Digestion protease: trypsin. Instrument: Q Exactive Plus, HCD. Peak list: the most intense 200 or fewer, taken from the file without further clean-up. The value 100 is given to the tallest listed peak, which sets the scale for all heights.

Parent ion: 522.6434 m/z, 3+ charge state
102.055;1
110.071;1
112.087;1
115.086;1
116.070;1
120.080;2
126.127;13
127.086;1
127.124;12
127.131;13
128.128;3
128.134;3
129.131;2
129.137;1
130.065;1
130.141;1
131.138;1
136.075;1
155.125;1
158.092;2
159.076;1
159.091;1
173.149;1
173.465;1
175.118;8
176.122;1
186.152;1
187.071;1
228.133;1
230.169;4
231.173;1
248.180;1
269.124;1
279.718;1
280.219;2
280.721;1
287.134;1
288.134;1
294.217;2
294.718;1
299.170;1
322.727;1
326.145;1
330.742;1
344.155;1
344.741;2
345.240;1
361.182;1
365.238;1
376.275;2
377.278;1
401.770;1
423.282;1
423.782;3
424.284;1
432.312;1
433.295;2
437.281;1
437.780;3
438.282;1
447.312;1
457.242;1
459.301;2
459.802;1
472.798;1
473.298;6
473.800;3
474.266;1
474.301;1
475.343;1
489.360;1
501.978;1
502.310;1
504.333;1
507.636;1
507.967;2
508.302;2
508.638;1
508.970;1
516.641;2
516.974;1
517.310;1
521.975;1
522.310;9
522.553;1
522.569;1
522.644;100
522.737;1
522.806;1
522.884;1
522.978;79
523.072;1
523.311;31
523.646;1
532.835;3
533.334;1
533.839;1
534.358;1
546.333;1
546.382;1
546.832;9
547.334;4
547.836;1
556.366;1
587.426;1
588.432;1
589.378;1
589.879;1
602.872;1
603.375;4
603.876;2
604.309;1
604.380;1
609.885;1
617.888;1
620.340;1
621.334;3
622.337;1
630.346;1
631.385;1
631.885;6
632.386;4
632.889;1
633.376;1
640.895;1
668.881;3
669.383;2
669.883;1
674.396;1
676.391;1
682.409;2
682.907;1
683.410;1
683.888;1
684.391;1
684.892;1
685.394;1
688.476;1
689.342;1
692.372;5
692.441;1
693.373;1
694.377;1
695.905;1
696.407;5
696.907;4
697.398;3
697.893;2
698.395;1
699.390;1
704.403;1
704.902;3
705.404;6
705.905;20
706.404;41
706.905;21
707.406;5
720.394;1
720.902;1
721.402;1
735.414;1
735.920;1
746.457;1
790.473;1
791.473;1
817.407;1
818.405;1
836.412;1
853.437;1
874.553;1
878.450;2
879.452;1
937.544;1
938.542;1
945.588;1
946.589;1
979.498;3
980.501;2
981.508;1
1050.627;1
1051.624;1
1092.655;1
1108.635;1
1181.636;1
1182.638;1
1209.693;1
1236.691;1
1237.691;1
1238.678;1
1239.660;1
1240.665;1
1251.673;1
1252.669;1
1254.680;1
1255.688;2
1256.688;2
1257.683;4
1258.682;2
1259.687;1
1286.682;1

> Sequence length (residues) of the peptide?
9 amino acid residues.

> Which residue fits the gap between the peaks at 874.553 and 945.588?
The two peaks differ by 71.035; this matches alanine (A), residue mass 71.037.

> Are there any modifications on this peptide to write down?
Yes, the peptide is modified: a TMT 6/10/11-plex tag on the N-terminus and a TMT 6/10/11-plex tag on K1.

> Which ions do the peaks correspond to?
175.118 is y(1) +R | 361.182 is y(3) +GE | 474.266 is y(4) +L | 621.334 is y(5) +F | 692.372 is y(6) +A | 878.450 is y(7) +W | 979.498 is y(8) +T | 587.426 is b(1) +[TMT6plex]-K[TMT6plex] | 294.217 is b(1) 2+ | 688.476 is b(2) +T | 344.741 is b(2) 2+ | 874.553 is b(3) +W | 437.780 is b(3) 2+ | 945.588 is b(4) +A | 473.298 is b(4) 2+ | 1092.655 is b(5) +F | 546.832 is b(5) 2+ | 603.375 is b(6) 2+ +L | 631.885 is b(7) 2+ +G | 696.407 is b(8) 2+ +E | 158.092 is y(1)-NH3 | 287.134 is y(2)-NH3 | 344.155 is y(3)-NH3 | 457.242 is y(4)-NH3 | 604.309 is y(5)-NH3 | 516.641 is prec-H2O 3+ | 522.644 is prec 3+ | 102.055 is Imm-E | 112.087 is Imm-R-NH3 | 120.080 is Imm-F | 159.091 is Imm-W | 230.169 is cleaved tag | 126.127 is tag reporter | 127.124 is tag reporter | 127.131 is tag reporter | 128.128 is tag reporter | 128.134 is tag reporter | 129.131 is tag reporter | 129.137 is tag reporter | 130.141 is tag reporter | 131.138 is tag reporter | 176.122 is y(1) 13C | 231.173 is cleaved tag 13C | 294.718 is b(1) 2+ 13C | 345.240 is b(2) 2+ 13C | 438.282 is b(3) 2+ 13C | 473.800 is b(4) 2+ 13C | 474.301 is b(4) 2+ 13C2 | 516.974 is prec-H2O 3+ 13C | 517.310 is prec-H2O 3+ 13C2 | 547.334 is b(5) 2+ 13C | 547.836 is b(5) 2+ 13C2 | 588.432 is b(1) 13C | 603.876 is b(6) 2+ 13C | 604.380 is b(6) 2+ 13C2 | 622.337 is y(5) 13C | 632.386 is b(7) 2+ 13C | 632.889 is b(7) 2+ 13C2 | 693.373 is y(6) 13C | 694.377 is y(6) 13C2 | 696.907 is b(8) 2+ 13C | 879.452 is y(7) 13C | 946.589 is b(4) 13C | 980.501 is y(8) 13C | 981.508 is y(8) 13C2

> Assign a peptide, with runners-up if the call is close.
[TMT6plex]-K[TMT6plex]TWAFLGER (0.99)

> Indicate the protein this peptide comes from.
Major facilitator superfamily (MFS) profile domain-containing protein (CTHT_0016840, G0S2D4, Chaetomium thermophilum), residues 397 to 405.

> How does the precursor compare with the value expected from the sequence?
We calculate m/z 522.6450, so the error is -3.0 ppm.